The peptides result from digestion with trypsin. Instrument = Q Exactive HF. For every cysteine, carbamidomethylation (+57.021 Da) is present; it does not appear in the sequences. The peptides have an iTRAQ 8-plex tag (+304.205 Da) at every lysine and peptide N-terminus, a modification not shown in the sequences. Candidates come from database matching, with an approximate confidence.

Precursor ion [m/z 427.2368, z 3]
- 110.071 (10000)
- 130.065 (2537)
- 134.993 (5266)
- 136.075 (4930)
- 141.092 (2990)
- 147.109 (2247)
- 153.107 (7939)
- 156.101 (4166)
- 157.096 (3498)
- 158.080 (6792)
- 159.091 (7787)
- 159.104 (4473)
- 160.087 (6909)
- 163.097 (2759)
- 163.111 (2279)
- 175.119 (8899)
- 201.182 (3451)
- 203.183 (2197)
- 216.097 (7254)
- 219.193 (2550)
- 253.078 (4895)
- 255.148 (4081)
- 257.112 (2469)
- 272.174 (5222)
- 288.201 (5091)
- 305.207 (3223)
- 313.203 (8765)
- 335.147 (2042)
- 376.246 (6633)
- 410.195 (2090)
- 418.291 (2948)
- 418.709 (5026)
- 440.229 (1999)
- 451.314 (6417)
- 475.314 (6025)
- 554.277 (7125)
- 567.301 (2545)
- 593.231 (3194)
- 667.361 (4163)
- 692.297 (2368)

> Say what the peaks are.
y1+ = 175.119; y2+ = 335.147; y4+ = 593.231; y5+ = 692.297; b1+ = 376.246; b2+ = 475.314

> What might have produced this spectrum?
AVLVEECR
Certainty: 0.99

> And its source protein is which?
Putative basement membrane-specific heparan sulfate proteoglycan core protein-like (C7M84_024879, A0A423TZT5), residues 91 to 98.

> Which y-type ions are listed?
y1, y2, y4 and y5.

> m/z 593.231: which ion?
m/z: 593.231 | Ion: y4+ | Description: the last 4 residues (EECR), charge 1+